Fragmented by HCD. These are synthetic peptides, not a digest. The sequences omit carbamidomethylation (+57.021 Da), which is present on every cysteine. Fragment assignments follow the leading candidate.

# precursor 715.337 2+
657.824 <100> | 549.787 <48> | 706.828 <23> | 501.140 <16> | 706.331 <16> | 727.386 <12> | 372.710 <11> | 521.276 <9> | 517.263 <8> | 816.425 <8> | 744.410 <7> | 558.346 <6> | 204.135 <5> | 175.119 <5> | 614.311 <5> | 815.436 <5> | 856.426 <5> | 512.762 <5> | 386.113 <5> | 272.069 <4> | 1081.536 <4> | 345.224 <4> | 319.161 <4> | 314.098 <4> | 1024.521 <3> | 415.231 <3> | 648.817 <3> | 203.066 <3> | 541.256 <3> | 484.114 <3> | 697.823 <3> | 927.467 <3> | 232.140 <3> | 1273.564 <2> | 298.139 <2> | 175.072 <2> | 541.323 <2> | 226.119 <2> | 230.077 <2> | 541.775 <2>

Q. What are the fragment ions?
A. 175.119 -> y1, 232.140 -> y2, 345.224 -> y3, 558.346 -> y5, 744.410 -> y7, 372.710 -> y7(2+), 521.276 -> y10(2+), 549.787 -> y11(2+), 614.311 -> y12(2+), 657.824 -> y13(2+), 203.066 -> b2, 541.323 -> y5-17, 727.386 -> y7-17, 856.426 -> y8-17, 927.467 -> y9-17, 1024.521 -> y10-17, 512.762 -> y10-17(2+), 1081.536 -> y11-17, 648.817 -> y13-18(2+), 314.098 -> b3-18, 175.072 -> a2, 706.331 -> prec-18(2+), 706.828 -> prec-17(2+), 226.119 -> int(GPA), 298.139 -> int(PAE)

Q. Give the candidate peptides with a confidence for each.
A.
1. DSEGPAEGEGRLGR, probability 99%

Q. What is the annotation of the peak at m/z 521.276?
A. The signal at m/z 521.276 corresponds to y10(2+), namely the last 10 residues (PAEGEGRLGR), charge 2+.

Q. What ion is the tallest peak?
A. m/z 657.824, ion y13(2+), the last 13 residues (SEGPAEGEGRLGR), charge 2+.